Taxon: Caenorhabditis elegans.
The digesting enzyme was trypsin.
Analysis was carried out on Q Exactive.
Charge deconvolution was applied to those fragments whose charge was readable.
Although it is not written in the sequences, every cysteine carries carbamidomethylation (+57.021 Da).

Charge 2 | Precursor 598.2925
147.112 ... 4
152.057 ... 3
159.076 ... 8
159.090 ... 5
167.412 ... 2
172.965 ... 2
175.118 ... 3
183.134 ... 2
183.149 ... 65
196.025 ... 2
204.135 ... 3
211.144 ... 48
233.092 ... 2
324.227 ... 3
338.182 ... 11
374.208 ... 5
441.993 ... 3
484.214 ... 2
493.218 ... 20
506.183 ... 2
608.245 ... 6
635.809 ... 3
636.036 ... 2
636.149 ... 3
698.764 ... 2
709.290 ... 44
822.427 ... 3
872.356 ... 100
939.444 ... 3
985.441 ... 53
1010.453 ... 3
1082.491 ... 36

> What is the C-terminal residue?
Arginine [R].

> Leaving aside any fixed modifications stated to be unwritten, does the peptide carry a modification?
No.

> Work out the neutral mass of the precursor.
The neutral mass is 1194.570 Da, from (m/z − 1.00728) × 2.

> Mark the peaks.
175.118 (y1 +R), 493.218 (y4 +SCA), 608.245 (y5 +D), 709.290 (y6 +T), 872.356 (y7 +Y), 985.441 (y8 +I), 1082.491 (y9 +P), 211.144 (b2 +LP), 324.227 (b3 +I), 484.214 (y8-H2O^2), 183.149 (a2), 374.208 (PIY internal)

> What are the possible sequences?
LPIYTDSCAR (firm)

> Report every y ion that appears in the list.
y1, y4, y5, y6, y7, y8 and y9.

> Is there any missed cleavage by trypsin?
No site was missed.